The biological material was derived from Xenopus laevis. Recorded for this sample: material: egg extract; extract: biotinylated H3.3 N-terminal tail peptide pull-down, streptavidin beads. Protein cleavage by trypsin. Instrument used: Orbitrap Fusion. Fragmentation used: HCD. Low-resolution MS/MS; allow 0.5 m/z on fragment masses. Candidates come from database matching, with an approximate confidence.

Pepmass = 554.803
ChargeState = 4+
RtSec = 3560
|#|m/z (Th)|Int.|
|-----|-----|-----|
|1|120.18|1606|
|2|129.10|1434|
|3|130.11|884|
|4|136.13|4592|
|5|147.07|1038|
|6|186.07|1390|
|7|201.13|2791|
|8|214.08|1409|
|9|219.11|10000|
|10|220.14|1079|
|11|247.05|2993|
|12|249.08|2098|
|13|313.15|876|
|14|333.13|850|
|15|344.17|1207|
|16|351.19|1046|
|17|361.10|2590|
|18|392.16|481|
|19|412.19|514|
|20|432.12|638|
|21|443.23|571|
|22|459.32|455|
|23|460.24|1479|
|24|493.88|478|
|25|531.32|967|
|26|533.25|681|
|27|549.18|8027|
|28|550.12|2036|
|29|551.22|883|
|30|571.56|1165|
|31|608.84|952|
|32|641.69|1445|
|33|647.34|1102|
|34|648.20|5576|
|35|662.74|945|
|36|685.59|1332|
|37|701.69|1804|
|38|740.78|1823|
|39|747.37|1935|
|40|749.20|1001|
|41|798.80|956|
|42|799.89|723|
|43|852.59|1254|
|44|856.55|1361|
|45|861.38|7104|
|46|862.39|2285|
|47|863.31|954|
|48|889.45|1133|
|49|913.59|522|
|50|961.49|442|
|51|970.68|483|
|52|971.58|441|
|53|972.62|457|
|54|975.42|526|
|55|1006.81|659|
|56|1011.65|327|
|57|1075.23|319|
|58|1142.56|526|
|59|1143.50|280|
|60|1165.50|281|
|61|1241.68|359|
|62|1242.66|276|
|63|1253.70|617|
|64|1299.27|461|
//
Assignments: y_1-H2O = 129.10 | immonium Y = 136.13 | y_1 = 147.07 | a_2 = 249.08 | y_3 = 333.13 | y_6++ = 351.19 | b_3 = 392.16 | y_14+++ = 533.25 | y_15+++ or y_10++ = 571.56 | y_12++ = 685.59 | y_14++ = 798.80 | y_15++ = 856.55 | y_17-H2O++ = 961.49 | y_17++ = 970.68 | b_8 = 975.42 | y_9-NH3 = 1011.65 | y_10 = 1142.56 | y_10 13C = 1143.50 | y_11 = 1241.68 | y_11 13C = 1242.66
Likeliest peptide: LYDIDVQKVNTLIRPDGEK (0.99)
Mods: none; Chemical formula: C98H162N26O32; Intensity explained: 21%; Precursor neutral mass: 2215.183 Da